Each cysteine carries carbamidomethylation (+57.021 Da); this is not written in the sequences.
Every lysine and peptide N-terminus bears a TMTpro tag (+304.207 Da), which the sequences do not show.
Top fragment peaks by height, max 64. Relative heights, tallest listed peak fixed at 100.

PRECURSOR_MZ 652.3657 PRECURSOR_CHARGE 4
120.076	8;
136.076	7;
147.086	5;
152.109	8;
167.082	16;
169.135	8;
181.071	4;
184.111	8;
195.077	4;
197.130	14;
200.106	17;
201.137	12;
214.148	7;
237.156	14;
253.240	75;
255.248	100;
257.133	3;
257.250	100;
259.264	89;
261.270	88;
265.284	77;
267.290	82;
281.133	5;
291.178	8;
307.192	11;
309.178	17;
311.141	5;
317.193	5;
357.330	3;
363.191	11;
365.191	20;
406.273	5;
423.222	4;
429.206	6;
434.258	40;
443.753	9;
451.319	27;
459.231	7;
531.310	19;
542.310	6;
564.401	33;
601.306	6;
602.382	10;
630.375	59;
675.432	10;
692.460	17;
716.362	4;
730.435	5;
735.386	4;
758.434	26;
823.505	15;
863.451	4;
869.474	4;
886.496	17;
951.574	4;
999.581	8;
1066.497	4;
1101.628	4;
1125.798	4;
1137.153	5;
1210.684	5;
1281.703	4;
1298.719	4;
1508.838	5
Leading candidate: EPVQQLTQAQVEQMQLK [confident]
Modifications: only the fixed ones
Chemical formula: C101[13C]14H194N26[15N]4O35S
Explained intensity: 25%
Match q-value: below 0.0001
Precursor neutral mass: 2605.434 Da
Residues the ladder does not order: T7-E12
Fragment assignments: 429.206 = int TQAQ | 434.258 = b1+ | 451.319 = y1+ | 531.310 = b2+ | 564.401 = y2+ | 602.382 = a3+ | 630.375 = b3+ | 675.432 = y3-NH3+ | 692.460 = y3+ | 758.434 = b4+ | 823.505 = y4+ | 869.474 = b5-NH3+ | 886.496 = b5+ | 951.574 = y5+ | 999.581 = b6+ | 1210.684 = b8-H2O+ | 1281.703 = b9-H2O+ | 1508.838 = b11-H2O+

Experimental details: Sample from Cricetulus griseus. Recorded for this sample: run type: fraction series; strain: CHO-K1 GS; material: cells; extract: tryptic peptides, high pH reversed-phase fraction; fraction: fraction 3. The protease used was trypsin. Spectra from timsTOF Pro.